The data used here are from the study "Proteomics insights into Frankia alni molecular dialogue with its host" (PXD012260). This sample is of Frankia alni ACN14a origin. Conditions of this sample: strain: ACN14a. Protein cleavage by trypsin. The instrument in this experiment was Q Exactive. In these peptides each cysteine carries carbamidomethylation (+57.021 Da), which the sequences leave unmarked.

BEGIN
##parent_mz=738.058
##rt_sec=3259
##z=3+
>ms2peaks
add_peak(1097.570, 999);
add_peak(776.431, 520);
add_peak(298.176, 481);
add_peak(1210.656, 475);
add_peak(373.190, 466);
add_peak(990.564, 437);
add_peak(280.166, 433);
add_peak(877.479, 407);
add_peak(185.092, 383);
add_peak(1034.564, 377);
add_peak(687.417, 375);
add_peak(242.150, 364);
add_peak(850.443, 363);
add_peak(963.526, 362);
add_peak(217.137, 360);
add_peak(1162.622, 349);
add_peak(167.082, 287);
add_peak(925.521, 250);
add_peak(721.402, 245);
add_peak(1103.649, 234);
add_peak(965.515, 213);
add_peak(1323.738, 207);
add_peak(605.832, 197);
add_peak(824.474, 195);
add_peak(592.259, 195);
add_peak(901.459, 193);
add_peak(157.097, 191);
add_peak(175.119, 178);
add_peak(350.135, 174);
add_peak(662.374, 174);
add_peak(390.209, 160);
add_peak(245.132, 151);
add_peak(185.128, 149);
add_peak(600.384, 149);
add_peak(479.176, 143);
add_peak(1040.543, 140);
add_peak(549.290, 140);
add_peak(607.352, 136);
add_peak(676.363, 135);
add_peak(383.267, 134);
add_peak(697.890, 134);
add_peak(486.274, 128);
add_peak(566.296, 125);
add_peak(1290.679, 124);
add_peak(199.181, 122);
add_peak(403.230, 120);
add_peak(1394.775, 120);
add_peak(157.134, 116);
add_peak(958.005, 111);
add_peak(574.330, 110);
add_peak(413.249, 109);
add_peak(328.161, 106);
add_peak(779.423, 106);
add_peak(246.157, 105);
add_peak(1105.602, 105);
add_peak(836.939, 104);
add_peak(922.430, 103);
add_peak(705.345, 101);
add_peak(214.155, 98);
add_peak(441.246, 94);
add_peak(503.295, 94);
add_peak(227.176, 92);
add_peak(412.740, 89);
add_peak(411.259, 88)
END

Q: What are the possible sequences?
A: PSLIEDYALIGDTHSAALVAR 0.99

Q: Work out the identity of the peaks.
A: 157.097 (a2+), 167.082 (b2-H2O+), 175.119 (y1+), 185.092 (b2+), 199.181 (int. LI-CO), 227.176 (int. LI), 246.157 (y2+), 280.166 (b3-H2O+), 298.176 (b3+), 350.135 (int. DYA), 383.267 (a4+), 411.259 (b4+), 412.740 (y8++), 479.176 (int. EDYA), 549.290 (y11++), 600.384 (y6+), 605.832 (y12++), 662.374 (y13++), 687.417 (y7+), 697.890 (y14++), 779.423 (y15++), 824.474 (y8+), 836.939 (y16++), 901.459 (y17++), 925.521 (y9+), 958.005 (y18++), 1040.543 (y10+), 1097.570 (y11+), 1210.656 (y12+), 1323.738 (y13+), 1394.775 (y14+)
Apparently also in the isolation window: LAGAGAALEFAIGTGR (2+, m/z 737.90): 185.128 (b2+), 242.150 (b3+), 390.209 (y4+), 441.246 (b6+), 503.295 (y5+), 574.330 (y6+), 721.402 (y7+), 850.443 (y8+), 963.526 (y9+), 1034.564 (y10+), 1105.602 (y11+), 1162.622 (y12+), 1290.679 (y14+)